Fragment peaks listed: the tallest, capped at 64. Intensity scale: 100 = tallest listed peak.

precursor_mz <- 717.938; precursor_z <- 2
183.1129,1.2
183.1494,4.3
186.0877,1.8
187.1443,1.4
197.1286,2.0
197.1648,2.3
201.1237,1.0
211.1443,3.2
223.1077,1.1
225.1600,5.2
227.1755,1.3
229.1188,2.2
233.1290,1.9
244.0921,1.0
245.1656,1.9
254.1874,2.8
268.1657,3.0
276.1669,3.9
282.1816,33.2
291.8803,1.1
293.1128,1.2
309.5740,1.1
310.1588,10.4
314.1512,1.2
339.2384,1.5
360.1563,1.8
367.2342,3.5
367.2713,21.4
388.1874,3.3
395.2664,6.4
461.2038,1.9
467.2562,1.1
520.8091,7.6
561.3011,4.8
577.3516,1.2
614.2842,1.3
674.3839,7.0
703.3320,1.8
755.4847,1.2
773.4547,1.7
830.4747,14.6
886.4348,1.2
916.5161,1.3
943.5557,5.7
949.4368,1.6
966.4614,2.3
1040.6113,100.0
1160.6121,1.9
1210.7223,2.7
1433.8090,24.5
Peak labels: 183.15 (a(2)); 211.14 (b(2)); 339.24 (b(3))
Match: LPKGVLLTGPPGTGK
Confidence in the match: 0.60
Next best: something unlisted 0.40

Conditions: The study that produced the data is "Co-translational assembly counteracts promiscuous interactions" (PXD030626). The sample is from Saccharomyces cerevisiae. Proteolytic enzyme: trypsin. Instrument: Orbitrap Fusion Lumos. The peak lists were processed by MaxQuant, which moves fragments of known charge to their 1+ m/z.